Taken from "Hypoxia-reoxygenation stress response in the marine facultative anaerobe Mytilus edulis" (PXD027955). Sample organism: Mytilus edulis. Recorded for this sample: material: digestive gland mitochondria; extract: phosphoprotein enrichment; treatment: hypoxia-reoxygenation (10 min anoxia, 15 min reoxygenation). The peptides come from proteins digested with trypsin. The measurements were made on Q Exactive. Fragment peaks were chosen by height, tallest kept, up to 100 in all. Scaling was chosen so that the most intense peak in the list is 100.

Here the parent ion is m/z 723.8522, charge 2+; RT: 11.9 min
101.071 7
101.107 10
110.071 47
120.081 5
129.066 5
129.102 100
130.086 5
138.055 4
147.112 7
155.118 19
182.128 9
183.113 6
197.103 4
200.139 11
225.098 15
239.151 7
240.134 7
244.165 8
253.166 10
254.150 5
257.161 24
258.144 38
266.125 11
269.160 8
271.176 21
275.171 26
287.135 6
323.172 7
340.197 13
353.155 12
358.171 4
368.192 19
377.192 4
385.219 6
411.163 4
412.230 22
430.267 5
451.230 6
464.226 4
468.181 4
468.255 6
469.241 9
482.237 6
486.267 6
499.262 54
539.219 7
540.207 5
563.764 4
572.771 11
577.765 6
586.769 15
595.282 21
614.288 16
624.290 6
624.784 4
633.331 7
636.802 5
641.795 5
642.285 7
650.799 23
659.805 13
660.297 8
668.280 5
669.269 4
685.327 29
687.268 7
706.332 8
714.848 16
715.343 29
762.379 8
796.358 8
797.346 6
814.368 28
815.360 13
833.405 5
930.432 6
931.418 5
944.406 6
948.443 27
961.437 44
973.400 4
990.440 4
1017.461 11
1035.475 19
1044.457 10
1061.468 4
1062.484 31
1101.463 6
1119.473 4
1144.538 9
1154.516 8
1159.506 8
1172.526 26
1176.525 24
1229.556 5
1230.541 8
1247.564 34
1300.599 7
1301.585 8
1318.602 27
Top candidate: KAANTFEADSHQK
Conf.: near certain
Mods: none | Chemical formula: C61H95N19O22 | Error: -0.0 ppm | Explained intensity: 82% | Bonds covered: 12 of 12 | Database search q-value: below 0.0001 | Protein's organism: Mytilus edulis | Neutral mass: 1445.690 Da
Ions assigned: Imm-Q (101.071); a1 (101.107); Imm-H (110.071); Imm-F (120.081); y1-H2O (129.102); y1-NH3 (130.086); y1 (147.112); b2-H2O (182.128); b2-NH3 (183.113); int. SH-CO (197.103); b2 (200.139); int. SH (225.098); b3-H2O (253.166); b3-NH3 (254.150); y2-H2O (257.161); y2-NH3 (258.144); int. HQ (266.125); b3 (271.176); y2 (275.171); int. ANT (287.135); int. SHQ (353.155); int. AANT (358.171); b4-NH3 (368.192); b4 (385.219); int. ADSH (411.163); y3 (412.230); int. DSHQ (468.181); b5-H2O (468.255); b5-NH3 (469.241); y4-NH3 (482.237); b5 (486.267); y4 (499.262); b11-H2O^2 (577.765); b11^2 (586.769); y5 (614.288); y11^2 (624.290); b6 (633.331); b12-H2O^2 (641.795); b12-NH3^2 (642.285); b12^2 (650.799); y12^2 (659.805); y6 (685.327); precursor-H2O^2 (714.848); precursor-NH3^2 (715.343); b7 (762.379); y7-H2O (796.358); y7-NH3 (797.346); y7 (814.368); b9-H2O (930.432); b9-NH3 (931.418); y8-NH3 (944.406); b9 (948.443); y8 (961.437); b10-H2O (1017.461); b10 (1035.475); y9 (1062.484); a11 (1144.538); b11-H2O (1154.516); y10-NH3 (1159.506); b11 (1172.526); y10 (1176.525); y11-H2O (1229.556); y11-NH3 (1230.541); y11 (1247.564); b12 (1300.599); y12-NH3 (1301.585); y12 (1318.602)